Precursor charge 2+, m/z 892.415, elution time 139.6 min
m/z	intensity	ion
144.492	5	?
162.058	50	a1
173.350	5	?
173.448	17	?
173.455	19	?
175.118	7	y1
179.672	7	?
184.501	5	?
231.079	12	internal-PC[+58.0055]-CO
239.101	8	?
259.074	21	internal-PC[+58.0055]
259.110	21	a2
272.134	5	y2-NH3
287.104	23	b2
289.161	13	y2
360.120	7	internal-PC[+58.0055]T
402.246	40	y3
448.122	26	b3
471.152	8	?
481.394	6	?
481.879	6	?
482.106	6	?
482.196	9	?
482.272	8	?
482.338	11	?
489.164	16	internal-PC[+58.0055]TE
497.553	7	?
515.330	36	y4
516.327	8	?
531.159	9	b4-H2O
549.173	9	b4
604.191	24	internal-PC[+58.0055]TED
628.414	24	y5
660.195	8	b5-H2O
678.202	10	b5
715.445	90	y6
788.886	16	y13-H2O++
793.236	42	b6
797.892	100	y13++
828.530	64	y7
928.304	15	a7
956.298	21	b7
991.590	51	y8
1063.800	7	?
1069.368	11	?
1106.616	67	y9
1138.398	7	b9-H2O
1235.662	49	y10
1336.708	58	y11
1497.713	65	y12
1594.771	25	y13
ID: [+42.0106]-M[+15.9949]PC[+58.0055]TEDYLSLILNR (90%)
Share of listed intensity explained: 87%; Backbone bonds with an ion: 13 of 13; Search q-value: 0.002; From protein: Albumin (ALB, P02769); Position in protein: 469-482; Species: Bos taurus

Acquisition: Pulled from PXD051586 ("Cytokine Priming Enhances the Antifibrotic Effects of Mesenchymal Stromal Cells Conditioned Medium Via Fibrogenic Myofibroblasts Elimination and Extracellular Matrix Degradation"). The sample originates from Homo sapiens. The sample: strain: adipose-derived mesenchymal stromal cells; material: conditioned medium; treatment: none (resting); extract: proteins retained on 3 kDa filter. The enzyme used for digestion was trypsin. Mass spectrometer used: Orbitrap Fusion.